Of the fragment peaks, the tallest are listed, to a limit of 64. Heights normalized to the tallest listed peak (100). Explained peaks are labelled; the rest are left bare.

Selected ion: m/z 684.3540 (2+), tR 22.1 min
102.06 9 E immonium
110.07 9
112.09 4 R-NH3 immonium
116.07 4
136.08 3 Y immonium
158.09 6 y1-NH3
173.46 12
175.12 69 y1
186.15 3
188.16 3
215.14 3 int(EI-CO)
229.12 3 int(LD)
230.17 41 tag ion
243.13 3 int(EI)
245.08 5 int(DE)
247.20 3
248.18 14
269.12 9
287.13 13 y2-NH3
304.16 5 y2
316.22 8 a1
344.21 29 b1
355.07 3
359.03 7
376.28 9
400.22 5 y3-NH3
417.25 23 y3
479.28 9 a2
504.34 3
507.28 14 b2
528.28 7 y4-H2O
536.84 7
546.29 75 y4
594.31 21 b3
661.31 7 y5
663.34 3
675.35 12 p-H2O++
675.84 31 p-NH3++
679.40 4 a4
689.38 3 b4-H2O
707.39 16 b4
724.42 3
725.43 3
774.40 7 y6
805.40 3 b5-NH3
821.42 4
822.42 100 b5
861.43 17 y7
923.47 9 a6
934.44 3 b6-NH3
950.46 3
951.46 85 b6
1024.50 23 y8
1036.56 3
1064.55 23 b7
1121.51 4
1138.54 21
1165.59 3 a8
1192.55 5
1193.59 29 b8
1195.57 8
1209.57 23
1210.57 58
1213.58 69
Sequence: [+229.1629]-NYSLDEIER (99%)
Chemical formula: C56[13C]4H95N14[15N]O21 | Cleavages seen: 8 of 8 | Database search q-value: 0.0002 | Organism: Homo sapiens

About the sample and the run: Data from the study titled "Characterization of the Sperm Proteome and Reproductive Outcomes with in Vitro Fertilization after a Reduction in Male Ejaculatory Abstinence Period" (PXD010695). Taxonomy: Homo sapiens. Recorded for this sample: material: sperm from semen; clinical group: normal. The peptides come from proteins digested with trypsin. Acquisition details: instrument Orbitrap Fusion, fragmentation HCD.